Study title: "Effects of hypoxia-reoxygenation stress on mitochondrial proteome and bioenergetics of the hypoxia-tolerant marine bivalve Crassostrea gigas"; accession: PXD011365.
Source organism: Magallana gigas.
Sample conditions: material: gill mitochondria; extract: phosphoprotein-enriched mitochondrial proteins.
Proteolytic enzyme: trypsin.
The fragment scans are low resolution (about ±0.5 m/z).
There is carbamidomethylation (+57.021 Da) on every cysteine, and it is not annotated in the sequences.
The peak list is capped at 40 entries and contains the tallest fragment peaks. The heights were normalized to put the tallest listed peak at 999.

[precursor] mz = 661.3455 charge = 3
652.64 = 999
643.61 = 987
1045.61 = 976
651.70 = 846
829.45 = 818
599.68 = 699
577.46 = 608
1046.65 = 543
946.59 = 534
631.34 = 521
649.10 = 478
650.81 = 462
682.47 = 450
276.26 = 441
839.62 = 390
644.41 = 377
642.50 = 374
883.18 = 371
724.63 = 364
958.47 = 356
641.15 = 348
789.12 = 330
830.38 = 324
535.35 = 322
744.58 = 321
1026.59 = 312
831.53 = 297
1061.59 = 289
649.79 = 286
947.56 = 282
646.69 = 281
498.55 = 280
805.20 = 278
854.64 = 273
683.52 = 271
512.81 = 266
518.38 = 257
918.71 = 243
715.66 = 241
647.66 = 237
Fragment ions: 535.35 y5, 682.47 y6, 829.45 y7, 958.47 y8, 498.55 b5, 854.64 b8, 512.81 b10++, 577.46 b11++, 650.81 b12++, 724.63 b13++, 789.12 b14++, 839.62 b15++, 883.18 b16++, 918.71 b17++, 518.38 y5-NH3, 715.66 b13-H2O++, 830.38 y7 13C
Proposed sequence: GKQLADQIGLEFFETSAK
Est. probability: 99%
Modifications: none | Elemental formula: C89H140N22O29 | Calculated monoisotopic mass: 1981.0157 Da | Share of listed intensity explained: 37% | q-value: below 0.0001 | Order taken from the database: G1-A5, D6-I8, G9-L10